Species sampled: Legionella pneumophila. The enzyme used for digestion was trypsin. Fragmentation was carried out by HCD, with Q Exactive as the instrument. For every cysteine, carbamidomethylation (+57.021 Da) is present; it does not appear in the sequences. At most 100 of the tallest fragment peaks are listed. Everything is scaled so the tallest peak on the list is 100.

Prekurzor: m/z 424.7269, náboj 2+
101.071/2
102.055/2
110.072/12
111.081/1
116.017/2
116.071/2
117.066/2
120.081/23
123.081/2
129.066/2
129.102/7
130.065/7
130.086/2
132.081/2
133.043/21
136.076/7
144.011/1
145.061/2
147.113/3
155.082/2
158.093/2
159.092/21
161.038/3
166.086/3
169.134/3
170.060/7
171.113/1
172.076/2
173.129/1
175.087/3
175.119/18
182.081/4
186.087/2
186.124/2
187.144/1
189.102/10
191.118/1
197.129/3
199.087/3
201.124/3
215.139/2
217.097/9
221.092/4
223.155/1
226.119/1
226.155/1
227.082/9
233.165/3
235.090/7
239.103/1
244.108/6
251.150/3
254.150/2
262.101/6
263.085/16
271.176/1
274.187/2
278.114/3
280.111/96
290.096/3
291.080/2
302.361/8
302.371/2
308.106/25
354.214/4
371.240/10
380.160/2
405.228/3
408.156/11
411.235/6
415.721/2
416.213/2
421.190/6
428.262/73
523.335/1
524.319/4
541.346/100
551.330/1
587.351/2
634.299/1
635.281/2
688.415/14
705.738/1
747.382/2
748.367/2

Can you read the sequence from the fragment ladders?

For precursor m/z 424.7269 and charge 2+: neutral mass 847.439 Da.

Starting from water plus a proton (19.018), the y series reads from the C-terminus:
y1 175.119: +156.101 = R
y2 274.187: +99.068 = V
y3 371.240: +97.053 = P
y4 428.262: +57.022 = G
y5 541.346: +113.084 = L/I
y6 688.415: +147.069 = F
Last y -> MH+ (whole peptide): 160.03 = C(+57.02)

With a proton (1.007) as the starting point, the b ladder from the N-terminus reads:
b2 308.106: +307.099 = possibly C(+57.02) + F
b3 421.190: +113.084 = L/I

The match is the peptide CFLGPVR. Its calculated mass is 847.437 Da. Telling L from I takes more than these masses.

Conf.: confident
Peaks accounted for:
* 120.081 = imm(F)
* 133.043 = a1
* 155.082 = internal GP
* 158.093 = y1-NH3
* 169.134 = internal PV-CO
* 171.113 = internal LG
* 175.119 = y1
* 197.129 = internal PV
* 254.150 = internal GPV
* 271.176 = y5++
* 274.187 = y2
* 280.111 = a2
* 290.096 = b2-H2O
* 308.106 = b2
* 354.214 = y3-NH3
* 371.240 = y3
* 411.235 = y4-NH3
* 415.721 = precursor-H2O++
* 416.213 = precursor-NH3++
* 421.190 = b3
* 428.262 = y4
* 524.319 = y5-NH3
* 541.346 = y5
* 688.415 = y6